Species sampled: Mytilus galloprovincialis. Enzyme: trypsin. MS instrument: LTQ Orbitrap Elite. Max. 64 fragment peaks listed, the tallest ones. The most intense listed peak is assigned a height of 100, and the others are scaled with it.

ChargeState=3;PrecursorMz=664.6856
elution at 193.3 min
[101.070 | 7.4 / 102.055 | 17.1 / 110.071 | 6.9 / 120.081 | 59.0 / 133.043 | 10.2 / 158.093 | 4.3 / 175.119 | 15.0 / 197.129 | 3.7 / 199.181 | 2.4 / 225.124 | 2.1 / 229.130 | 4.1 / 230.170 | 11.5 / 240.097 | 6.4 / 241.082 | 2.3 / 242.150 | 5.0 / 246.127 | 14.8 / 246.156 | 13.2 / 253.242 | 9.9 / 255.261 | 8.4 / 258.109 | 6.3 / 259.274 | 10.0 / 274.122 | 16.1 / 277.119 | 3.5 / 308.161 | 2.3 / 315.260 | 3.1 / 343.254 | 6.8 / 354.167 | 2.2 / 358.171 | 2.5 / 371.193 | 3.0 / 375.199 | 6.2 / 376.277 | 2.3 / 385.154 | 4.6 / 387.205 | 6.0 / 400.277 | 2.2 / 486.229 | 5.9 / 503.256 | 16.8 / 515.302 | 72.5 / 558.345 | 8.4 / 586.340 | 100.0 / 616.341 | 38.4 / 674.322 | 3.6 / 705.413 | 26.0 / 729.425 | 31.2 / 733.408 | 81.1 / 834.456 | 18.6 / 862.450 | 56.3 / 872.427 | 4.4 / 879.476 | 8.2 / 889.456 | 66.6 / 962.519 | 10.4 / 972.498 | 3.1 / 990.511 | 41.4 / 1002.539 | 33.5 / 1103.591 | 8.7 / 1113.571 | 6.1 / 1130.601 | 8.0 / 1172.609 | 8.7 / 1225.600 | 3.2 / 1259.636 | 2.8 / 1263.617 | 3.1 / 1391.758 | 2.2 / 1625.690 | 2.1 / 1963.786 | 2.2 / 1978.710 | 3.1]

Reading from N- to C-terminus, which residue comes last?
Arginine, R.

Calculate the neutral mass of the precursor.
By the relation M = (m/z − 1.00728) × 3, M is 1991.035 Da.

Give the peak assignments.
101.07 imm Q, 102.06 imm E, 120.08 imm F, 133.04 imm C(cam), 158.09 y1-NH3, 175.12 y1, 229.13 y2-NH3, 230.17 cleaved tag, 240.10 int(EQ-H2O), 242.15 int(QL), 246.13 int(LC(cam)-CO), 246.16 y2, 258.11 int(EQ), 274.12 int(LC(cam)), 277.12 int(FE), 315.26 a1, 343.25 b1, 358.17 y3-NH3, 371.19 int(EQL), 375.20 y3, 387.21 int(LC(cam)L), 400.28 b2, 486.23 y4-NH3, 503.26 y4, 515.30 b3, 558.35 a4, 586.34 b4, 616.34 y5, 705.41 a5, 729.43 y6, 733.41 b5, 834.46 a6, 862.45 b6, 872.43 y7-NH3, 889.46 y7, 962.52 a7, 972.50 b7-H2O, 990.51 b7, 1002.54 y8, 1103.59 b8, 1113.57 y9-NH3, 1130.60 y9, 1259.64 y10, 1263.62 b9

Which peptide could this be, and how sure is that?
(tmt)-IGDAFEQLC(cam)LLQEAR (prob. 0.99)

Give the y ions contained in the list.
y1, y2, y3, y4, y5, y6, y7, y8, y9 and y10.